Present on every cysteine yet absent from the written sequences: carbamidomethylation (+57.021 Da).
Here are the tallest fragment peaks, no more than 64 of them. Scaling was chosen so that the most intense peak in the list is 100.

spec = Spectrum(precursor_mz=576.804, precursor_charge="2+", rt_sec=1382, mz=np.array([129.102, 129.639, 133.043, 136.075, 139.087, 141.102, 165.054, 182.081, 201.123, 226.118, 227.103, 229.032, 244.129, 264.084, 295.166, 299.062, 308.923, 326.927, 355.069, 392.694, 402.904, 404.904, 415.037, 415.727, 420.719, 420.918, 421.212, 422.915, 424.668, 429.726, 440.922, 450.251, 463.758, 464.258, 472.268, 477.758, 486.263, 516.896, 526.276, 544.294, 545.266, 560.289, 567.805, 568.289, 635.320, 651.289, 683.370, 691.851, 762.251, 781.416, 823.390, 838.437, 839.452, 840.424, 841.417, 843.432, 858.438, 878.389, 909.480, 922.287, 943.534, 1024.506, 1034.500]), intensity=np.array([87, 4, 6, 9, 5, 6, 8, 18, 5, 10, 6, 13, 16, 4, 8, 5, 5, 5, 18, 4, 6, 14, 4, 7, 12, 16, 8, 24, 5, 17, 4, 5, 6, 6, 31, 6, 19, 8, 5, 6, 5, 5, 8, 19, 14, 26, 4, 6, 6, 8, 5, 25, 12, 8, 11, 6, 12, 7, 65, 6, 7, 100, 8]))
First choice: KDAGQRTTIY
Estimated probability: 99%
Chemical formula: C49H81N15O17
Backbone bonds with an ion: 6 of 9
Protein's organism: Homo sapiens
Order not fixed by the main ion series: Q5-T8
Ions assigned: {"y1": 182.081, "y2": 295.166, "y6": 781.416, "y7": 838.437, "y8": 909.480, "y9": 1024.506, "b2": 244.129, "b8": 858.438, "b8++": 429.726, "b9++": 486.263, "b2-H2O": 226.118, "b2-NH3": 227.103, "b8-H2O": 840.424, "b8-NH3": 841.417, "b8-H2O++": 420.719, "b8-NH3++": 421.212, "b9-NH3++": 477.758, "p-H2O++": 567.805, "p-NH3++": 568.289, "immonium Y": 136.075}

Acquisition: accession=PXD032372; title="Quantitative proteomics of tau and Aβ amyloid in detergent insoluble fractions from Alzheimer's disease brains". The sample derives from Homo sapiens. Sample details: material: frontal cortex; clinical group: Alzheimer's disease. Proteolysis: Lys-N. Fragmentation by HCD; spectra measured on Orbitrap Eclipse.